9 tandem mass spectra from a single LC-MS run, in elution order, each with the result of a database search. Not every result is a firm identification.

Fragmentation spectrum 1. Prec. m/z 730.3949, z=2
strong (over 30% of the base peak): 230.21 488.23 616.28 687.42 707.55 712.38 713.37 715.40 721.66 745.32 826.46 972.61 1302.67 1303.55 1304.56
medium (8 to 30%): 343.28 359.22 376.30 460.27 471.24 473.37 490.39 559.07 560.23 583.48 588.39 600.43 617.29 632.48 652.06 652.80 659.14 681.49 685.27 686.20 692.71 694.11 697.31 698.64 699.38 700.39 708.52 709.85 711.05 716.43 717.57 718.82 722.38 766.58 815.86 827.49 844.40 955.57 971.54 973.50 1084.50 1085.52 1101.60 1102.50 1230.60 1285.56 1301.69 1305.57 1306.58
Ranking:
1. [+229.1629]-EEQT[+27.9949]PQNK[+229.1629] | 90%
Annotated peaks: 359.22 is b1 | 376.30 is y1 | 460.27 is a2 | 488.23 is b2 | 490.39 is y2 | 588.39 is a3 | 600.43 is y3-H2O | 616.28 is b3 | 617.29 is b3 iso1 | 715.40 is y4 | 716.43 is y4 iso1 | 721.66 is prec-H2O^2 | 745.32 is b4 | 844.40 is y5 | 972.61 is y6 | 973.50 is y6 iso1 | 1084.50 is b7 | 1085.52 is b7 iso1 | 1101.60 is y7 | 1102.50 is y7 iso1

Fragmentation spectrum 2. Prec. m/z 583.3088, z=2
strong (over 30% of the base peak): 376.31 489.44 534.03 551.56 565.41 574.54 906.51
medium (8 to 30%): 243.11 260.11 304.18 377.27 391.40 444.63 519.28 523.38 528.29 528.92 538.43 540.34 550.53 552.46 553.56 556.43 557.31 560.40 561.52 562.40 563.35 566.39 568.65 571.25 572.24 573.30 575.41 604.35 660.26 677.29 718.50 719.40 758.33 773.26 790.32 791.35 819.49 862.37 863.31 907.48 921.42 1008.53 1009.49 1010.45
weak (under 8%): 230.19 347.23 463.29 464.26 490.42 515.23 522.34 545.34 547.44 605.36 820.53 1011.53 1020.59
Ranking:
1. VC[+57.0215]STNDLK[+229.1629] | 99%
Annotated peaks: 260.11 is b2 | 347.23 is b3 | 376.31 is y1 | 377.27 is y1 iso1 | 489.44 is y2 | 490.42 is y2 iso1 | 534.03 is y7^2 | 545.34 is b5-NH3 | 574.54 is prec-H2O^2 | 604.35 is y3 | 605.36 is y3 iso1 | 660.26 is b6-NH3 | 677.29 is b6 | 718.50 is y4 | 719.40 is y4 iso1 | 773.26 is b7-NH3 | 790.32 is b7 | 791.35 is b7 iso1 | 819.49 is y5 | 820.53 is y5 iso1 | 906.51 is y6 | 907.48 is y6 iso1

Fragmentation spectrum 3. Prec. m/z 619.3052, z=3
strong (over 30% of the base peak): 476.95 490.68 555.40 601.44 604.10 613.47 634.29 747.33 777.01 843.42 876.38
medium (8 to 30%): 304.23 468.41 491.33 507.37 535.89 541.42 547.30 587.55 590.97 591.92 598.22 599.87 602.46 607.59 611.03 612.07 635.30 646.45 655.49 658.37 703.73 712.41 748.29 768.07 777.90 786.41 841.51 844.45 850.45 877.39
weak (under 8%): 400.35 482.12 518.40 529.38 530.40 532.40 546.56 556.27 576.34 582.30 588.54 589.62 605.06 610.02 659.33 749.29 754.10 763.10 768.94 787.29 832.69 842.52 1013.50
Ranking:
1. [+229.1629]-AVT[+27.9949]EQGHELSNEER | 90%
Annotated peaks: 304.23 is y2 | 400.35 is b2 | 490.68 is b7^2 | 507.37 is y8^2 | 529.38 is b3 | 535.89 is y9^2 | 547.30 is y4 | 555.40 is b8^2 | 599.87 is y10^2 | 612.07 is b9^2 | 613.47 is prec-H2O^3 | 634.29 is y5 | 635.30 is y5 iso1 | 646.45 is b10-H2O^2 | 655.49 is b10^2 or y11-H2O^2 | 658.37 is b4 | 659.33 is b4 iso1 | 712.41 is b11^2 | 747.33 is y6 | 748.29 is y6 iso1 | 768.07 is b12-H2O^2 | 777.01 is b12^2 | 786.41 is b5 | 787.29 is b5 iso1 | 841.51 is b13^2 | 843.42 is b6 | 844.45 is b6 iso1 | 876.38 is y7 | 877.39 is y7 iso1 | 1013.50 is y8

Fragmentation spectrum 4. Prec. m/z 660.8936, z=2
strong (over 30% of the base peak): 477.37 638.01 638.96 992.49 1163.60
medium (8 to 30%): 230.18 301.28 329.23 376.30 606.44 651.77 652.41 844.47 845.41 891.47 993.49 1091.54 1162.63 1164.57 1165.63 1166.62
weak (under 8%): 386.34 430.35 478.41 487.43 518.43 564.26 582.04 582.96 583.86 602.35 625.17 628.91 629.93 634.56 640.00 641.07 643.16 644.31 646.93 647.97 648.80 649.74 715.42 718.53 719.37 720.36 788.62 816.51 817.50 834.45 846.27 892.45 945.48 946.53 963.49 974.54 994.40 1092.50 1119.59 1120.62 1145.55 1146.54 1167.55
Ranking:
1. [+229.1629]-VTGS[+27.9949]LETK[+229.1629] | 90%
Annotated peaks: 301.28 is a1 | 329.23 is b1 | 376.30 is y1 | 430.35 is b2 | 477.37 is y2 | 478.41 is y2 iso1 | 487.43 is b3 | 602.35 is b4 | 606.44 is y3 | 651.77 is prec-H2O^2 | 715.42 is b5 | 719.37 is y4 | 834.45 is y5 | 844.47 is b6 | 845.41 is b6 iso1 | 891.47 is y6 | 892.45 is y6 iso1 | 945.48 is b7 | 974.54 is y7-H2O | 992.49 is y7 | 993.49 is y7 iso1

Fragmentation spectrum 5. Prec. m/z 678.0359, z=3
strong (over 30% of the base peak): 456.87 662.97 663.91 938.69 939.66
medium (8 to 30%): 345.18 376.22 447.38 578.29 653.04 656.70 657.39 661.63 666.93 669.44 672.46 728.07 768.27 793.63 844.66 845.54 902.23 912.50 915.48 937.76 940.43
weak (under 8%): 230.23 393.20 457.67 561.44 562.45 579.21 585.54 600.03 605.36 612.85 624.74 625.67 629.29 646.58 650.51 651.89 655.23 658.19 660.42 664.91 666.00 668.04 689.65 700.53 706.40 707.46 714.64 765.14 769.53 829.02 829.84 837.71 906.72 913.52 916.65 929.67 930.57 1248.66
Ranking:
1. [+229.1629]-DNGIRPS[+27.9949]SLEQMAK[+229.1629] | 40%
2. [+229.1629]-DNGIRPSS[+27.9949]LEQMAK[+229.1629] | 40%
Annotated peaks, assuming the first: 345.18 is b1 | 376.22 is y1 | 393.20 is b5^2 | 447.38 is y2 | 578.29 is y3 | 579.21 is y3 iso1 | 629.29 is b4 | 706.40 is y4 | 728.07 is b11^2 | 768.27 is b5-NH3 | 793.63 is b12^2 | 829.02 is b13^2 | 844.66 is y13^2

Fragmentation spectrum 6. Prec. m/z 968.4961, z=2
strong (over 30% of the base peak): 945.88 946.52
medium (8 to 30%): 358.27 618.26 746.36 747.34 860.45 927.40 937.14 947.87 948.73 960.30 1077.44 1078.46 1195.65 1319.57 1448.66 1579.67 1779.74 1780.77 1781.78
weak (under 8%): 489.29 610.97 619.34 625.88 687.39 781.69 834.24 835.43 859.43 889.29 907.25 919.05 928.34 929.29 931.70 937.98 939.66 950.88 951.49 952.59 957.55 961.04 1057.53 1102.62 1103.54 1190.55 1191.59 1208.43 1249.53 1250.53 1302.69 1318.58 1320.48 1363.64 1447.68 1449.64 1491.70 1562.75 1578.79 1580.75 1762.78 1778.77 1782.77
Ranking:
1. [+229.1629]-QMEQIS[+27.9949]QFLQAAER | 60%
Annotated peaks: 358.27 is b1 | 489.29 is b2 | 618.26 is b3 | 619.34 is b3 iso1 | 687.39 is y6 | 746.36 is b4 | 859.43 is b5 | 946.52 is a6 | 957.55 is b6-NH3 | 960.30 is prec-NH3^2 | 1077.44 is y9 | 1102.62 is b7 | 1190.55 is y10 | 1249.53 is b8 | 1318.58 is y11 | 1447.68 is y12 | 1578.79 is y13

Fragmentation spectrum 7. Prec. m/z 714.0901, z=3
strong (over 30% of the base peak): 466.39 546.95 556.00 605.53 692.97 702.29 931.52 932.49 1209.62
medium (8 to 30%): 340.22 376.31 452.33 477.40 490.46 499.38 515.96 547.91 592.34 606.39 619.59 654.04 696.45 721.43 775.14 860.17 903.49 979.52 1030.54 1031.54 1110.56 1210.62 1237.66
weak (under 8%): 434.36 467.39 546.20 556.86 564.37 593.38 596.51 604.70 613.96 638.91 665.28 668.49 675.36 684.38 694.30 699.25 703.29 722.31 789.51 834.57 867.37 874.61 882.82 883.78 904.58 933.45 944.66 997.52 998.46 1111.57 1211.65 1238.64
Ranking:
1. [+229.1629]-LVPELDTIVPLES[+27.9949]TK[+229.1629] | 85%
2. [+229.1629]-LVPELDTIVPLEST[+27.9949]K[+229.1629] | 5%
Annotated peaks, assuming the first: 376.31 is y1 | 466.39 is y6^2 | 477.40 is y2 | 490.46 is b7-H2O^2 | 499.38 is b7^2 | 515.96 is y7^2 | 546.95 is b8-H2O^2 | 556.00 is b8^2 | 592.34 is y3 | 593.38 is y3 iso1 | 596.51 is b9-H2O^2 | 605.53 is b9^2 | 654.04 is b10^2 | 668.49 is b4 | 721.43 is y4 | 722.31 is y4 iso1 | 775.14 is b12^2 | 834.57 is y5 | 931.52 is y6 | 932.49 is y6 iso1 | 979.52 is b7-H2O | 997.52 is b7 | 998.46 is b7 iso1 | 1030.54 is y7 | 1031.54 is y7 iso1 | 1110.56 is b8 | 1111.57 is b8 iso1 | 1209.62 is b9 | 1210.62 is b9 iso1

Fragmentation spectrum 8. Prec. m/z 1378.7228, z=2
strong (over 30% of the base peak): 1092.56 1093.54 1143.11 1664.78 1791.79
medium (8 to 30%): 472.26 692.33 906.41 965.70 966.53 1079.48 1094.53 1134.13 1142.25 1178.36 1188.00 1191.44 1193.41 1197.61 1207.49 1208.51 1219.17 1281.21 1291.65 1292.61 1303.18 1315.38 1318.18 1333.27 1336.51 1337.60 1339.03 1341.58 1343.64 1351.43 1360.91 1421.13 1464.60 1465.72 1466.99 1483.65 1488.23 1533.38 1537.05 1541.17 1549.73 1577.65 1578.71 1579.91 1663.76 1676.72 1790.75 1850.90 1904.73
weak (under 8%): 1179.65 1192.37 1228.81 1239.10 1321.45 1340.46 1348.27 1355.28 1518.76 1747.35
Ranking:
1. [+229.1629]-LEPPWIN[+0.9840]VLQEDSVTLTC[+57.0215]QGAR | 40%
2. [+229.1629]-LEPPWINVLQEDSVTLTC[+57.0215]QGAR via the M+1 peak | 40%
3. [+229.1629]-LEPPWINVLQ[+0.9840]EDSVTLTC[+57.0215]QGAR | 5%
Annotated peaks, assuming the first: 472.26 is b2 | 692.33 is y6 | 906.41 is y8 | 1092.56 is y10 | 1093.54 is y10 iso1 | 1134.13 is y20-H2O^2 | 1143.11 is y20^2 | 1179.65 is b8 | 1207.49 is y11 | 1208.51 is y11 iso1 | 1292.61 is b9 | 1336.51 is y12 | 1464.60 is y13 | 1465.72 is y13 iso1 | 1549.73 is b11 | 1577.65 is y14 | 1664.78 is b12 | 1676.72 is y15 | 1791.79 is y16 | 1850.90 is b14 | 1904.73 is y17

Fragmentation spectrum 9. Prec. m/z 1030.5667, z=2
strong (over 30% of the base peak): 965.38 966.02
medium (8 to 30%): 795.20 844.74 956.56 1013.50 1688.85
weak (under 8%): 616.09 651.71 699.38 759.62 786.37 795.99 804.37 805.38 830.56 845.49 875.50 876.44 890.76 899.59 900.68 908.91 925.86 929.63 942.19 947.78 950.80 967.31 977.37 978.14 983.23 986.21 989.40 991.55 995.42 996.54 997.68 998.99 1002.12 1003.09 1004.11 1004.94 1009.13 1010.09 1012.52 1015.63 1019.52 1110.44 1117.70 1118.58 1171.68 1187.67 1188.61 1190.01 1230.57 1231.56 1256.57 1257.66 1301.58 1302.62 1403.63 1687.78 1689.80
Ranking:
1. [+229.1629]-AFAGDIANQLATDAVQIL | 90%
Annotated peaks: 759.62 is y7 | 786.37 is b6-H2O | 804.37 is b6 | 830.56 is y8 | 875.50 is b7 | 989.40 is b8 | 1117.70 is b9 | 1230.57 is b10 | 1256.57 is y12 | 1301.58 is b11 | 1687.78 is b15

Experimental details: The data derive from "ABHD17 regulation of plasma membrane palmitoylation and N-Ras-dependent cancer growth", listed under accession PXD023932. Material from Homo sapiens was analysed. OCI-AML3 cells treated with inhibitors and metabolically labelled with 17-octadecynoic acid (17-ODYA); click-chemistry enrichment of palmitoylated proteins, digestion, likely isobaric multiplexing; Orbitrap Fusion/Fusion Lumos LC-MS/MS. Experimental condition: strain: OCI-AML3; material: cells. enzyme=trypsin. Spectra were acquired by CID fragmentation. MS2 resolution: low (0.5 m/z tolerance).